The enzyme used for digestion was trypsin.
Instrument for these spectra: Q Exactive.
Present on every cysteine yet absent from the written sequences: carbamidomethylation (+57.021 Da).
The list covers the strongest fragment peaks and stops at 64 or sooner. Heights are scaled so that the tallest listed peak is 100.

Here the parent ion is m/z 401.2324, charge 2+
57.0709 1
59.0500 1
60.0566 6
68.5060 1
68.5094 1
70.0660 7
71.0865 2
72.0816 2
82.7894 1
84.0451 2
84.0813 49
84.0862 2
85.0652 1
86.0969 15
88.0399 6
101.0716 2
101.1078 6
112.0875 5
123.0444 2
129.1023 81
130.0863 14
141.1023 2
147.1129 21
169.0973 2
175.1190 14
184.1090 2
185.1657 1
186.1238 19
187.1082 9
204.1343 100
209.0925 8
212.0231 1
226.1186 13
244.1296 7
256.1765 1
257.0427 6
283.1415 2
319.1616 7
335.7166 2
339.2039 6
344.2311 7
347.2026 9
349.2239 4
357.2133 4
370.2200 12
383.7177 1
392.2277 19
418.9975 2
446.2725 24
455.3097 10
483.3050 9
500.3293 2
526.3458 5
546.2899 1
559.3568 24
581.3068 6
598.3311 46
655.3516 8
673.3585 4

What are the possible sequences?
{"RVNIDGK": 0.99}

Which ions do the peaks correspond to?
72.0816 imm(V); 84.0813 imm(K-NH3); 86.0969 imm(L/I); 88.0399 imm(D); 101.1078 imm(K); 112.0875 imm(R-NH3); 129.1023 y1-H2O; 130.0863 y1-NH3; 147.1129 y1; 186.1238 y2-H2O; 187.1082 y2-NH3; 204.1343 y2; 256.1765 b2; 319.1616 y3; 370.2200 b3; 392.2277 prec-H2O 2+; 455.3097 a4; 483.3050 b4; 546.2899 y5; 581.3068 b5-NH3; 598.3311 b5; 655.3516 b6

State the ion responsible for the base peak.
The peak at m/z 204.1343 is the ion y2, which here means the last 2 residues (GK), charge 1+.

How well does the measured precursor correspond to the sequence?
Calculated m/z: 401.2325; error: -0.3 ppm.